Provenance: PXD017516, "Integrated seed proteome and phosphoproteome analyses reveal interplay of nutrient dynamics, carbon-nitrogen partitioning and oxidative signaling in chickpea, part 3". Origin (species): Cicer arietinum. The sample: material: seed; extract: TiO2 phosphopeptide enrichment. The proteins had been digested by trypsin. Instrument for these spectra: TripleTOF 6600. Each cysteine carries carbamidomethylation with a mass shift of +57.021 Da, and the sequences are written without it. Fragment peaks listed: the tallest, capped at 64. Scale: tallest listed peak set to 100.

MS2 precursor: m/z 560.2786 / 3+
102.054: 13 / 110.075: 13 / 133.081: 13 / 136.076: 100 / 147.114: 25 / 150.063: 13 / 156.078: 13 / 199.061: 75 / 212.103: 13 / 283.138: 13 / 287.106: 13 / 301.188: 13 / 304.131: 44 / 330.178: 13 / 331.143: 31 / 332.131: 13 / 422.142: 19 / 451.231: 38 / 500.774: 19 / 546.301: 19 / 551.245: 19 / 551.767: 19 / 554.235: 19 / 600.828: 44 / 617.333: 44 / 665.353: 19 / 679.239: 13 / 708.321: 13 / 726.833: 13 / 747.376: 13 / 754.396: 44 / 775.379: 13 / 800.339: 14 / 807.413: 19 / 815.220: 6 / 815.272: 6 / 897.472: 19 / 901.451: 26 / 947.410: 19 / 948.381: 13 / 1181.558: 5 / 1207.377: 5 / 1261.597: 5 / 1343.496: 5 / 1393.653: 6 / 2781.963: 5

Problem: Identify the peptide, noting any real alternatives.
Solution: EGYESLVFHATGVGGR
Reliability: 99%
Next best: nothing close

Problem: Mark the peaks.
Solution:
a1: 102.05
immonium Y: 136.08
b3-18: 332.13
y9^2+: 451.23
y10^2+: 500.77
y6: 546.30
y12^2+: 600.83
y7: 617.33
y13^2+: 665.35
y8: 754.40
y15^2+: 775.38
y9: 901.45

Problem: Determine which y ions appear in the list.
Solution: y6, y7, y8, y9, y10, y12, y13 and y15.